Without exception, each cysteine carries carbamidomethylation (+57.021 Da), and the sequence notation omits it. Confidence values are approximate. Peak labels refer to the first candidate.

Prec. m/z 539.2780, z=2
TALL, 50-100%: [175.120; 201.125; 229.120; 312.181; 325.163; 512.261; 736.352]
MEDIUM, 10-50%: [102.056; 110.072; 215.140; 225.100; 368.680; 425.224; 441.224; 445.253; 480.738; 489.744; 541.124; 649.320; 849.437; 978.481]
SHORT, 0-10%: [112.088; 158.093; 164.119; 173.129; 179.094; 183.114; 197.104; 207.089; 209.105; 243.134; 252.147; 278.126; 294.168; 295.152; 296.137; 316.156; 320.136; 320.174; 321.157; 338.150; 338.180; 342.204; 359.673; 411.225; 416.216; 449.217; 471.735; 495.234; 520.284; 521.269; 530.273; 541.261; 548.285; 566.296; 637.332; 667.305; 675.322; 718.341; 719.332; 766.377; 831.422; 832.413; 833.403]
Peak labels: y1 175.12 | y2 312.18 | y3 441.22 | y4 512.26 | y5 649.32 | y5++ 325.16 | y6 736.35 | y6++ 368.68 | y7 849.44 | y7++ 425.22 | y8 978.48 | y8++ 489.74 | b2 229.12 | b3 342.20 | b5 566.30 | b6 637.33 | b7 766.38 | y1-NH3 158.09 | y2-H2O 294.17 | y2-NH3 295.15 | y4-NH3 495.23 | y5-H2O++ 316.16 | y6-H2O 718.34 | y6-NH3 719.33 | y6-H2O++ 359.67 | y7-H2O 831.42 | y7-NH3 832.41 | y7-H2O++ 416.22 | y8-H2O++ 480.74 | b4-H2O 411.23 | b5-H2O 548.29 | a2 201.13 | parent-H2O++ 530.27 | int. SH-CO 197.10 | int. SH-H2O 207.09 | int. HA 209.11 | int. EL-CO 215.14 | int. SH 225.10 | int. EL 243.13 | int. SHA-H2O 278.13 | int. SHA 296.14 | int. HAE-H2O 320.14 | int. HAE 338.15 | E immonium 102.06 | H immonium 110.07 | R-NH3 immonium 112.09
Shortlist: {"VELSHAEHR": "99%"}
Calculated mass: 1076.5363 Da
Intensity explained: 90%
From protein: Cytochrome c oxidase subunit (COX13, Q5ALV9)
Position in protein: 79-87
Residues the ladder does not order: none

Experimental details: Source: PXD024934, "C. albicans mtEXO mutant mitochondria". The analysed material came from Candida albicans. The enzyme used for digestion was trypsin. Setup: LTQ Orbitrap Elite, HCD.